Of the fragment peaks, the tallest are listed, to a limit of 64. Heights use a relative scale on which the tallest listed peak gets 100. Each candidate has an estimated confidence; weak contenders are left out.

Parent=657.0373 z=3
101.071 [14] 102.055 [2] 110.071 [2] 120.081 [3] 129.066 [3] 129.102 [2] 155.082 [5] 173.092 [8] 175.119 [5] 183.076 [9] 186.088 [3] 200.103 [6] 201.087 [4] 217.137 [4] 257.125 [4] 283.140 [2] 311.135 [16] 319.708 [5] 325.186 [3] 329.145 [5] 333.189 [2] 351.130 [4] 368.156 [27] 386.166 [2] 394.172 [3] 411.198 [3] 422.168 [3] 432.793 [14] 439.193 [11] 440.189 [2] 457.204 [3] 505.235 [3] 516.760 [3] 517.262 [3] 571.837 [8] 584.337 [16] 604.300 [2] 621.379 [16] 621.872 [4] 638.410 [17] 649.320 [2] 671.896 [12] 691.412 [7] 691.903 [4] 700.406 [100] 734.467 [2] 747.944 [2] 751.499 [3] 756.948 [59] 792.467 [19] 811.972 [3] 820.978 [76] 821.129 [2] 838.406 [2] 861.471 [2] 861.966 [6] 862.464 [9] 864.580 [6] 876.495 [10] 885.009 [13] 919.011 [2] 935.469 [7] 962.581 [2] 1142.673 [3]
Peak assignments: 101.07: imm(Q), 102.06: a1, 129.07: GA internal, 173.09: a2, 175.12: y1, 183.08: b2-H2O, 186.09: QG internal, 200.10: AQ internal, 201.09: b2, 257.13: AQG internal, 311.14: b3-H2O, 319.71: y5^2+, 329.15: b3, 368.16: b4-H2O, 386.17: b4, 432.79: y7^2+, 439.19: b5-H2O, 457.20: b5, 571.84: y9^2+, 638.41: y5, 671.90: y11^2+, 700.41: y12^2+, 734.47: y6-NH3, 747.94: y13-H2O^2+, 751.50: y6, 756.95: y13^2+, 792.47: y14^2+, 811.97: y15-H2O^2+, 820.98: y15^2+, 864.58: y7, 876.50: y16-NH3^2+, 885.01: y16^2+, 962.58: y8-NH3, 1142.67: y9
Proposed peptide: EAQGAIGTVYDLLPPRLR (confidence 99%)
Mods: none
Molecular formula: C88H145N25O26
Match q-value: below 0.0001
Measured neutral mass: 1968.090 Da
Stretches of unproven order: E1-A2, T8-V9, Y10-D11, P14-L17

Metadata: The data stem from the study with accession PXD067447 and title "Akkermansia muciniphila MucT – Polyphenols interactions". The sample analysed here came from Akkermansia muciniphila ATCC BAA-835. Sample details: strain: MucT (ATCC BAA-835); material: cells; medium: basal medium; treatment: vehicle control; time: 21 h. The proteins had been digested by trypsin. Instrument: Orbitrap Exploris 480, HCD.